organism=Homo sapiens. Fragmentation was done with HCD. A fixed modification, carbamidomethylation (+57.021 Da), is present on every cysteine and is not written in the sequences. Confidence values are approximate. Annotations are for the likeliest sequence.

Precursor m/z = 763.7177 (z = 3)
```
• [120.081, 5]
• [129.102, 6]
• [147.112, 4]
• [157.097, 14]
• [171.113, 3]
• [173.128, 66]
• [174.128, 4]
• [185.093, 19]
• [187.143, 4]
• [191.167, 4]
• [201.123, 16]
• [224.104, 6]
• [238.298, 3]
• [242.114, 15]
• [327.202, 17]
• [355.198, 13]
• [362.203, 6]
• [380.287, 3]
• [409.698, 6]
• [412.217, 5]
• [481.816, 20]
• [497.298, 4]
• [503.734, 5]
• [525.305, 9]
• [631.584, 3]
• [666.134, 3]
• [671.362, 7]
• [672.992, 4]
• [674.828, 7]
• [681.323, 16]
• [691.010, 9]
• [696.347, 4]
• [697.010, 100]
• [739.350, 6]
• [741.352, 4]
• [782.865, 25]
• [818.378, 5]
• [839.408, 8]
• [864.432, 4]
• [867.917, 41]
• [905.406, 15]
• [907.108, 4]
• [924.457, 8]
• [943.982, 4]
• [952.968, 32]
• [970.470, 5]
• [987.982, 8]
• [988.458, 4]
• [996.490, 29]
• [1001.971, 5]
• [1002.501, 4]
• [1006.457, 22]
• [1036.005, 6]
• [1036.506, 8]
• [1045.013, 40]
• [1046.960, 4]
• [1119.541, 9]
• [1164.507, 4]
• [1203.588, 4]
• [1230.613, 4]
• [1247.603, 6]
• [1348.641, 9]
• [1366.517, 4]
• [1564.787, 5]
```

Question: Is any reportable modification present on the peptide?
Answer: No modifications to list.

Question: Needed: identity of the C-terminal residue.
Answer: K (lysine).

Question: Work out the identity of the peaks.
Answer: 120.081 = imm F; 129.102 = y(1)-H2O; 147.112 = y(1); 157.097 = PS-CO internal; 171.113 = GL internal; 173.128 = a(2); 185.093 = PS internal; 201.123 = b(2); 224.104 = PSG-H2O internal; 242.114 = PSG internal; 355.198 = LPSG internal; 362.203 = y(3); 409.698 = y(7)^2; 412.217 = PSGLG internal; 503.734 = y(9)^2; 525.305 = PSGLGL internal; 674.828 = y(12)^2; 681.323 = y(6); 697.010 = y(20)^3; 739.350 = y(13)^2; 782.865 = y(14)^2; 818.378 = y(7); 839.408 = y(15)^2; 867.917 = y(16)^2; 905.406 = y(8); 924.457 = y(17)^2; 952.968 = y(18)^2; 987.982 = y(19)-NH3^2; 988.458 = y(9)-H2O; 996.490 = y(19)^2; 1006.457 = y(9); 1036.005 = y(20)-H2O^2; 1036.506 = y(20)-NH3^2; 1045.013 = y(20)^2; 1119.541 = y(10); 1247.603 = y(11); 1348.641 = y(12)

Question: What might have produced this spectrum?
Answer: {"SLPSGLGLSETQITSHGFDNTK": "99%"}